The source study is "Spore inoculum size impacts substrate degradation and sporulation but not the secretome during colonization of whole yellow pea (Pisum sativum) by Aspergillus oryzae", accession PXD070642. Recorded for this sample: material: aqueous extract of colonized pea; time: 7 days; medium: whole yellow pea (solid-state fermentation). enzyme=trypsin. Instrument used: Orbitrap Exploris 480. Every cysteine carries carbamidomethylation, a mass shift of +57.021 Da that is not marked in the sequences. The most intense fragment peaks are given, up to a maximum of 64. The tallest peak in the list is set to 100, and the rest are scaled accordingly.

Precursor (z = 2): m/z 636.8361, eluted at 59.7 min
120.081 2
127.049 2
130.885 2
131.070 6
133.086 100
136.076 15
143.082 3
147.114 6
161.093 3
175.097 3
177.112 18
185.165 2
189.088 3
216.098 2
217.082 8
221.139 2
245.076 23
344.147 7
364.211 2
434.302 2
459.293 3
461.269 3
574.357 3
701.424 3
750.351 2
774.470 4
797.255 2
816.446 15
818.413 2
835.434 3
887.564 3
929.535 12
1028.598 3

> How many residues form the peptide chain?
12 residues.

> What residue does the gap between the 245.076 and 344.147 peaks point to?
Observed difference: 99.071. Matching residue: valine (V). Residue mass: 99.068.

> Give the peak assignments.
147.114 = y1 +K, 459.293 = y5, 701.424 = y7 +LE, 816.446 = y8 +D, 929.535 = y9 +I, 1028.598 = y10 +V, 245.076 = b2 +DE, 344.147 = b3 +V, 217.082 = a2

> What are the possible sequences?
DEVIDLEAAGIK - 0.99

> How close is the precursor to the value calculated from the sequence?
The theoretical m/z is 636.8377, which gives an error of -2.6 ppm.

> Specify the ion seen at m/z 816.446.
m/z 816.446 represents y8, namely the last 8 residues (DLEAAGIK), charge 1+.